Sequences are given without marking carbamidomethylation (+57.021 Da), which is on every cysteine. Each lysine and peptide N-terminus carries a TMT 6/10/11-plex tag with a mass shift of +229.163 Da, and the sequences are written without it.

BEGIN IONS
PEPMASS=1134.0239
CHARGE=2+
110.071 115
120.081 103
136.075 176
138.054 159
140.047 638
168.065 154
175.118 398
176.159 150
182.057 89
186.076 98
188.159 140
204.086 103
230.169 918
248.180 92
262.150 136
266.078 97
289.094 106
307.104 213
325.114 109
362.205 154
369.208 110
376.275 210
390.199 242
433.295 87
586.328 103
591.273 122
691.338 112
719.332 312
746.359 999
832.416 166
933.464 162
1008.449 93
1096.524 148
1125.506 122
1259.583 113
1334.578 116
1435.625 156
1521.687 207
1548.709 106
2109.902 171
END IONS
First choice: CSNQLTYYFDCPSNLR (almost certain, 99%)
Calculated mass: 2266.0350 Da; Bonds covered: 10 of 15; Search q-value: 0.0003; Protein match: Chitin-binding type-2 domain-containing protein (NEMVEDRAFT_v1g180912, A7RQV4); Residues: 474-489; Measured neutral mass: 2266.033 Da
Fragment ions:
mz,ion
175.118,y1
586.328,y5
746.359,y6
1008.449,y8
1334.578,y10
1435.625,y11
1548.709,y12
390.199,b1
591.273,b3
719.332,b4
832.416,b5
933.464,b6
1096.524,b7
1259.583,b8
1521.687,b10
362.205,a1
691.338,a4
1125.506,precursor-NH3^2
120.081,imm(F)
136.075,imm(Y)
230.169,intact tag

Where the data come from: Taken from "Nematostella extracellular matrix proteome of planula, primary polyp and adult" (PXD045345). Sample source (organism): Nematostella vectensis. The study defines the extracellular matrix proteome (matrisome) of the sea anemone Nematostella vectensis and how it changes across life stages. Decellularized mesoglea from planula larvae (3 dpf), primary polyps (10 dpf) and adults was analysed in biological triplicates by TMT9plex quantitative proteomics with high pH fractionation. enzyme=trypsin. Analysis was carried out on Q Exactive.